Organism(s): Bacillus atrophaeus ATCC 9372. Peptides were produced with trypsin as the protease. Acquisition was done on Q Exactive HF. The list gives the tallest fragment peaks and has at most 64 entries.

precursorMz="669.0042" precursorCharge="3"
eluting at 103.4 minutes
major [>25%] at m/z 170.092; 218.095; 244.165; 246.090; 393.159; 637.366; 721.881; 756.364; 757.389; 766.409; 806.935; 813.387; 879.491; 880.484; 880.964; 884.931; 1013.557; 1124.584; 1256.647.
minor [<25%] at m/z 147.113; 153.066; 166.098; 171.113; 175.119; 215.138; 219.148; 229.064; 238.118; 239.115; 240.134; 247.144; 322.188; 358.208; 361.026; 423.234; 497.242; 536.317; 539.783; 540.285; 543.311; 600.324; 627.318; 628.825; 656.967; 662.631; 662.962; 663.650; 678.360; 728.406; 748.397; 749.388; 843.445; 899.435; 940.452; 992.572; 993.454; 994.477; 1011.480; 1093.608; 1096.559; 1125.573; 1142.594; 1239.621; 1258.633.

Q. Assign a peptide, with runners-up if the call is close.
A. NMFVASVNEGLDKLENPK
How sure: confident, 99%

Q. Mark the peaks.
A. 147.113 y1; 218.095 a2; 229.064 b2-17; 244.165 y2; 246.090 b2; 358.208 y3; 393.159 b3; 628.825 y11^2; 678.360 y12^2; 721.881 y13^2; 748.397 y14-18^2; 757.389 y14^2; 806.935 y15^2; 843.445 y7; 1013.557 y9; 1124.584 y10-18; 1125.573 y10-17; 1142.594 y10; 1239.621 y11-17; 1256.647 y11
Looks chimeric with: ERAVNGEGPTLIETLTFR [z=3] - 175.119 y1; 322.188 y2; 423.234 y3; 536.317 y4; 627.318 b6; 637.366 y5; 756.364 b7; 766.409 y6; 813.387 b8; 879.491 y7; 992.572 y8; 1011.480 b10